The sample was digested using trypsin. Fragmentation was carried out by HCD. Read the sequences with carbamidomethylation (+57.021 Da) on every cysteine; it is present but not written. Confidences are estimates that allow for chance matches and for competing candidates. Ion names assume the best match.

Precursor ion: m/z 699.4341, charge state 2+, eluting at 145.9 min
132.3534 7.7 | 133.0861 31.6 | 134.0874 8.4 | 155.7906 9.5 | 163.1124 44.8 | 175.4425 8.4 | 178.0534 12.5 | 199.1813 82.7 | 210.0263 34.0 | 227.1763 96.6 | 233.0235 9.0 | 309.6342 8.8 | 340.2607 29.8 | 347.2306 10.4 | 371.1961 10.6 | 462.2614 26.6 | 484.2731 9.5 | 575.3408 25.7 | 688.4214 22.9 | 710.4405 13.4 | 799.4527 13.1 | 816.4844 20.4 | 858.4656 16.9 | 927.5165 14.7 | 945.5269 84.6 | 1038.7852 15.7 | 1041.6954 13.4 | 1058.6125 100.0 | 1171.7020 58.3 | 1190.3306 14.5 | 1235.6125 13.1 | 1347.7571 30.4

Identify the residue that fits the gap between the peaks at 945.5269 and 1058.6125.
The spacing comes out at 113.0856. That corresponds to leucine or isoleucine (L/I), residue mass 113.0841.

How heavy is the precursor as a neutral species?
1396.854 Da, calculated as (m/z − 1.00728) × 2.

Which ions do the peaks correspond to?
199.1813 a2+, 227.1763 b2+, 340.2607 b3+, 347.2306 y3+, 371.1961 LEQ internal, 462.2614 y4+, 575.3408 y5+, 688.4214 y6+, 710.4405 b6+, 799.4527 y7-NH3+, 816.4844 y7+, 927.5165 y8-H2O+, 945.5269 y8+, 1058.6125 y9+, 1171.7020 y10+

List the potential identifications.
LLILEQLLDSIK - 99%

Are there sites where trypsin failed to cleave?
Missed cleavages: none.

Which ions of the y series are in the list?
y3, y4, y5, y6, y7, y8, y9 and y10.